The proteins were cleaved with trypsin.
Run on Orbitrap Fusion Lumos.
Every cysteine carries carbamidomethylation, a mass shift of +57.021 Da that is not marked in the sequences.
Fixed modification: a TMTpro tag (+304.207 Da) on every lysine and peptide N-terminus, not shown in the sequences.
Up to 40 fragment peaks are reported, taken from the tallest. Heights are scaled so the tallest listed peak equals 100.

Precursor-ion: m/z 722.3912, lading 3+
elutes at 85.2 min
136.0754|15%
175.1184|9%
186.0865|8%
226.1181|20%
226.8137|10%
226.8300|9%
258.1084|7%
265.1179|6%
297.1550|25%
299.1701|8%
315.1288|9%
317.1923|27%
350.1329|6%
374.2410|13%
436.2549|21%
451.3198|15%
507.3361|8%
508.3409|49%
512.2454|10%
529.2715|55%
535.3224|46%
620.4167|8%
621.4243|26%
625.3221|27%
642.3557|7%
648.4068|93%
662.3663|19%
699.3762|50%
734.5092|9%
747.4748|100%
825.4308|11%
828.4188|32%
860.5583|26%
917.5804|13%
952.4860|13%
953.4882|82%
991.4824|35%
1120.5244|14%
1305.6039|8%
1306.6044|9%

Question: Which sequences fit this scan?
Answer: MVLVLGQEYEGLPDAAR
Match probability: 0.99

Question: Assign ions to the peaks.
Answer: 136.0754 -> imm(Y), 175.1184 -> y1, 186.0865 -> internal GQ, 258.1084 -> internal QE, 299.1701 -> internal LGQ, 315.1288 -> internal GQE, 317.1923 -> y3, 350.1329 -> internal YEG, 436.2549 -> b1, 512.2454 -> y5-17, 529.2715 -> y5, 535.3224 -> b2, 620.4167 -> a3, 642.3557 -> y6, 648.4068 -> b3, 699.3762 -> y7, 747.4748 -> b4, 828.4188 -> y8, 860.5583 -> b5, 917.5804 -> b6, 991.4824 -> y9, 1120.5244 -> y10, 1305.6039 -> y12, 1306.6044 -> y12 isotope
Likely also present: IEDYQPQALAILGK [z=3] - 451.3198 -> y1, 508.3409 -> y2, 621.4243 -> y3, 662.3663 -> b3, 734.5092 -> y4, 825.4308 -> b4, 953.4882 -> b5